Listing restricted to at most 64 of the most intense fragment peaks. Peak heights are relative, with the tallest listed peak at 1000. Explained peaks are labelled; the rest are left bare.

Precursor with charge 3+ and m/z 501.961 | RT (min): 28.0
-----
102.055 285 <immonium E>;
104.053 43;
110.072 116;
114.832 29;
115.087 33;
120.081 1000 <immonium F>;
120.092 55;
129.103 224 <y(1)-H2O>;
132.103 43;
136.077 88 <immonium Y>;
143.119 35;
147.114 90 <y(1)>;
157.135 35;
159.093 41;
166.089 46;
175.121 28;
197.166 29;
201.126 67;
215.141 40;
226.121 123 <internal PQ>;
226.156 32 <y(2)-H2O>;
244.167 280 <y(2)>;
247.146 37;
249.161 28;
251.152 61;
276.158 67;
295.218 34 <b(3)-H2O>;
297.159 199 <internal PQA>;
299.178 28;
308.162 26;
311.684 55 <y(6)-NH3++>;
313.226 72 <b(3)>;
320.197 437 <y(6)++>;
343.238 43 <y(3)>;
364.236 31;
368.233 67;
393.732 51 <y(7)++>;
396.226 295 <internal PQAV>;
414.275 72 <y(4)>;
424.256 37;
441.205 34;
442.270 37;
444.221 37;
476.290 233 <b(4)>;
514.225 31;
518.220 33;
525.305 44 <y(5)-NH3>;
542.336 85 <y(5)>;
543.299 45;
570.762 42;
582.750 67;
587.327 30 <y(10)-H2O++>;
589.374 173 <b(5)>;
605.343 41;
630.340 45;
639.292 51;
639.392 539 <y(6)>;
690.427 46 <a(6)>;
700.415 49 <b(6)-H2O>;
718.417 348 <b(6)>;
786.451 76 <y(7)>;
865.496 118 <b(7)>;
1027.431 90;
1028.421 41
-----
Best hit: KAIYIEFPQAVPK (confidence 99%)
Calculated mass: 1502.8497 Da
Explained intensity: 76%
Observed mass: 1502.861 Da
Stretches of unproven order: K1-I3

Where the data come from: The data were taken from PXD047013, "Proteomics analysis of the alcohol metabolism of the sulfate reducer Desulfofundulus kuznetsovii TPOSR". Organism of origin: Desulfofundulus sp. TPOSR. Recorded for this sample: strain: TPOSR (DSM 110707); genome: GCF_011393055.1; material: cells; treatment: methanol (20 mM) as electron donor; time: mid-exponential phase. Digestion enzyme: trypsin. MS2 spectra: HCD, acquired on Orbitrap Exploris 480.